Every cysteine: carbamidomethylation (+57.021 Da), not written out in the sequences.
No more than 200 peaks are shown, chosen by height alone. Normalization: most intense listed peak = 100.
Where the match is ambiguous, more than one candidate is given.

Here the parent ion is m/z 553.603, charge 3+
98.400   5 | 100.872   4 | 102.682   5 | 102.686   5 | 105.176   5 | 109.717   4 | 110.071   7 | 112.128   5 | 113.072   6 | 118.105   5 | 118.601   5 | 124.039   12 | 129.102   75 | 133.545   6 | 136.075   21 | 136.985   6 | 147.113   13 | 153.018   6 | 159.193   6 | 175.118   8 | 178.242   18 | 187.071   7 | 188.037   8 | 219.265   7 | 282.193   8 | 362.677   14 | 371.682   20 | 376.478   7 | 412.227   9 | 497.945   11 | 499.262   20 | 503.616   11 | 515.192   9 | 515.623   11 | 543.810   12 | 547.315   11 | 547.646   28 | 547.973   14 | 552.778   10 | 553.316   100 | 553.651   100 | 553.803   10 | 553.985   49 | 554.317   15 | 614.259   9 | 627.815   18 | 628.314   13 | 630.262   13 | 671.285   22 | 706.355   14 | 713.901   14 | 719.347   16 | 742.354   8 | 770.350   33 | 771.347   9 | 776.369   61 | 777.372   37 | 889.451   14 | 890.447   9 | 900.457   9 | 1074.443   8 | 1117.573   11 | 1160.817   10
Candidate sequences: unknown

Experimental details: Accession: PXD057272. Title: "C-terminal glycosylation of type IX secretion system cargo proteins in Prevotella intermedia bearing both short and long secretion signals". Source species: Prevotella intermedia ATCC 25611 = DSM 20706. Conditions of this sample: strain: ATCC 25611; medium: brain-heart infusion and tryptic soy broth with hemin, vitamin K and cysteine; time: 24 h growth. The protease here was trypsin. Note that the instrument was Orbitrap Fusion Lumos.